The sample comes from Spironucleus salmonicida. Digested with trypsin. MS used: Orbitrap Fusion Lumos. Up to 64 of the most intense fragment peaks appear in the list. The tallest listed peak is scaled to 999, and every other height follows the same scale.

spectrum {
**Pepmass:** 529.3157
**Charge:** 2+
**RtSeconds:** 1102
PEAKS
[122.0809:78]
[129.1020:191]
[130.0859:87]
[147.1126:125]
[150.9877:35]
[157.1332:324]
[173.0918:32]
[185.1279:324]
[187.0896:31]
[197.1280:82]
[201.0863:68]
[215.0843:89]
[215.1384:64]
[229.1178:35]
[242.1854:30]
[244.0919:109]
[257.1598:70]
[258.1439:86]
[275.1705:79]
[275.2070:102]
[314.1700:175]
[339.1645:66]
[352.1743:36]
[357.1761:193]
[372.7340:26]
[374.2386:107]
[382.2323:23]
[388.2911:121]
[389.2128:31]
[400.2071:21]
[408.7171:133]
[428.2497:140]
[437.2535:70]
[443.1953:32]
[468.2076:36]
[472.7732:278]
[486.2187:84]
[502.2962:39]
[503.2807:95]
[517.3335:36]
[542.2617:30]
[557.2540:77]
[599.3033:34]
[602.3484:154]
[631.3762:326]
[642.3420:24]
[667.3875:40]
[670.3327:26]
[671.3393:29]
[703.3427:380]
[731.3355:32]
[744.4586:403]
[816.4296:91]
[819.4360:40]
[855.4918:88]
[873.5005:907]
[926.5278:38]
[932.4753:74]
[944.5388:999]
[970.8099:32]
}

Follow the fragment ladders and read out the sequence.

The precursor ion at m/z 529.3157 carries charge 2+, so its neutral mass is 1056.617 Da.

y series, read from the C-terminus, beginning at water plus a proton (19.018):
y1 147.1126: +128.0948 = K
y2 275.2070: +128.0944 = K
y3 388.2911: +113.0841 = L/I
y4 517.3335: +129.0424 = E
y5 631.3762: +114.0427 = N
y6 744.4586: +113.0824 = L/I
y7 873.5005: +129.0419 = E
y8 944.5388: +71.0383 = A
Subtract the last y ion from the whole peptide (MH+): 113.09 = L/I

The b-ion series, read from the N-terminus, with a start of 1.007 (one proton):
b2 185.1279: +184.1206 = maybe A + L/I; order not shown
b3 314.1700: +129.0421 = E
b ion 670.3327: +356.1627 = unidentified residues
From: last b ion; to: whole peptide (MH+ - H2O); difference: 369.28 = unidentified residues

Match: IAEINELKK, calculated mass 1056.618 Da. The masses do not tell L from I, so that choice is not read from the ladders.

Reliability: almost certain
Interpreted peaks: y1 (147.1126) | y2 (275.2070) | y3 (388.2911) | y4 (517.3335) | y5 (631.3762) | y6 (744.4586) | y6++ (372.7340) | y7 (873.5005) | y7++ (437.2535) | y8 (944.5388) | y8++ (472.7732) | b2 (185.1279) | b3 (314.1700) | b6 (670.3327) | y1-H2O (129.1020) | y1-NH3 (130.0859) | y7-H2O (855.4918) | y7-H2O++ (428.2497) | y8-H2O (926.5278) | a2 (157.1332) | a6 (642.3420) | internal-AE-CO (173.0918) | internal-AE (201.0863) | internal-LK (242.1854) | internal-NE (244.0919) | internal-EIN-H2O (339.1645) | internal-EIN (357.1761) | internal-EINE (486.2187)